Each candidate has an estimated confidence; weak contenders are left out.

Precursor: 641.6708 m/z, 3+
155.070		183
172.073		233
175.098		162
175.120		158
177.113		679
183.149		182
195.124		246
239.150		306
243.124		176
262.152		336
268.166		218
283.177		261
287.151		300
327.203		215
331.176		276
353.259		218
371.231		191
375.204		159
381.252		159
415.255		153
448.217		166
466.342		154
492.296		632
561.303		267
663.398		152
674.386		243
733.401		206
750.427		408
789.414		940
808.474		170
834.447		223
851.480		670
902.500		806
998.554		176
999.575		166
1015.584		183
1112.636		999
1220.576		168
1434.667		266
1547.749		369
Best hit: GNPTVEVDLFTSK[+43.0058]GLFR
Match confidence: tentative
Labelled peaks:
155.070		183 = ?
172.073		233 = b_2
175.098		162 = ?
175.120		158 = y_1
177.113		679 = ?
183.149		182 = ?
195.124		246 = ?
239.150		306 = ?
243.124		176 = ?
262.152		336 = ?
268.166		218 = ?
283.177		261 = ?
287.151		300 = ?
327.203		215 = ?
331.176		276 = ?
353.259		218 = ?
371.231		191 = ?
375.204		159 = ?
381.252		159 = ?
415.255		153 = ?
448.217		166 = ?
466.342		154 = ?
492.296		632 = y_4
561.303		267 = ?
663.398		152 = y_5
674.386		243 = ?
733.401		206 = y_6-NH3
750.427		408 = y_6
789.414		940 = ?
808.474		170 = ?
834.447		223 = y_7-NH3
851.480		670 = y_7
902.500		806 = ?
998.554		176 = y_8
999.575		166 = ?
1015.584		183 = ?
1112.636		999 = ?
1220.576		168 = ?
1434.667		266 = ?
1547.749		369 = ?

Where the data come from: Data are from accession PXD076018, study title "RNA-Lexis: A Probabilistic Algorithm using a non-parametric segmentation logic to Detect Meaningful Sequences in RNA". Sample origin: Homo sapiens. Proteins were cut into peptides with trypsin. The mass spectrometer used for acquisition was Orbitrap Exploris 480. Multiply charged fragments may be listed at their singly charged m/z, since the data were charge-deconvoluted.